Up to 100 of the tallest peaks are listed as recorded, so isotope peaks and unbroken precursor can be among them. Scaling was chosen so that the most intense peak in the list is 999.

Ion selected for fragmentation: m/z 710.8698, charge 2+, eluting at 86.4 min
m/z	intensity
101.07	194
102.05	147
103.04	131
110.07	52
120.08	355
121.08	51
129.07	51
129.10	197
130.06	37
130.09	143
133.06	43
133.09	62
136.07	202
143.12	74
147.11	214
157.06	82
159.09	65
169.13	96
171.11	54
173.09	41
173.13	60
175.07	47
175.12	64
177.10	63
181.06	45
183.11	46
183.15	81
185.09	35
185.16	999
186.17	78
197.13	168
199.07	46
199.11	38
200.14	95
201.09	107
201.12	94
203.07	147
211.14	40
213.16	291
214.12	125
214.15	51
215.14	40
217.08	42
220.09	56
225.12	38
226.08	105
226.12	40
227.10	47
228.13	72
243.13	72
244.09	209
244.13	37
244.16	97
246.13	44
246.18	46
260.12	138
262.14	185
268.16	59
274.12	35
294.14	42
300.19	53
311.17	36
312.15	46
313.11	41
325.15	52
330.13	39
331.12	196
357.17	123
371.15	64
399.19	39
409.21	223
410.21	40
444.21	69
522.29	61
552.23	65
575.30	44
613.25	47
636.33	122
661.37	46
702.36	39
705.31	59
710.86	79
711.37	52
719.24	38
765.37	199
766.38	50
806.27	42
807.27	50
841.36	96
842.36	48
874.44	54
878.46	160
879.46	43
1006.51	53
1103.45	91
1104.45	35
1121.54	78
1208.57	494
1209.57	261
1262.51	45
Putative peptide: VISDQIENIFDK
How sure: secure
Mods: none
Chemical formula: C63H101N15O22
Precursor mass error: +0.3 ppm
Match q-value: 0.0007
Protein: Dynein light intermediate chain (bma-dli-1, A0A1U7F3S8)
Organism: Brugia malayi
Stretches of unproven order: V1-I2
Peak identities:
  147.11 y1
  262.14 y2
  409.21 y3
  522.29 y4
  636.33 y5
  765.37 y6
  878.46 y7
  1006.51 y8
  1121.54 y9
  1208.57 y10
  213.16 b2
  300.19 b3
  129.10 y1-H2O
  130.09 y1-NH3
  244.13 y2-H2O
  185.16 a2
  710.86 precursor(2+)
  313.11 internal SDQ-H2O
  331.12 internal SDQ
  357.17 internal DQI
  444.21 internal ISDQ
  101.07 Imm-Q
  102.05 Imm-E
  120.08 Imm-F
  121.08 Imm-F M+1
  186.17 a2 M+1
  410.21 y3 M+1
  711.37 precursor(2+) M+1
  766.38 y6 M+1
  879.46 y7 M+1
  1209.57 y10 M+1

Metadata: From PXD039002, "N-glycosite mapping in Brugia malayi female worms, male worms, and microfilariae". Sample organism: Brugia malayi. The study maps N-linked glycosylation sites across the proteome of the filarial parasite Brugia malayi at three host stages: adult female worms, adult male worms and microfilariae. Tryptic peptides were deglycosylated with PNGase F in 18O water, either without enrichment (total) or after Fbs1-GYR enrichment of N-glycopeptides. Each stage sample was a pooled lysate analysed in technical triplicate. Experimental condition: material: microfilariae; time: microfilariae; treatment: PNGase F deglycosylation in 18O water; extract: total tryptic peptides (no enrichment). Digested with trypsin. MS/MS on Q Exactive, fragmentation by HCD.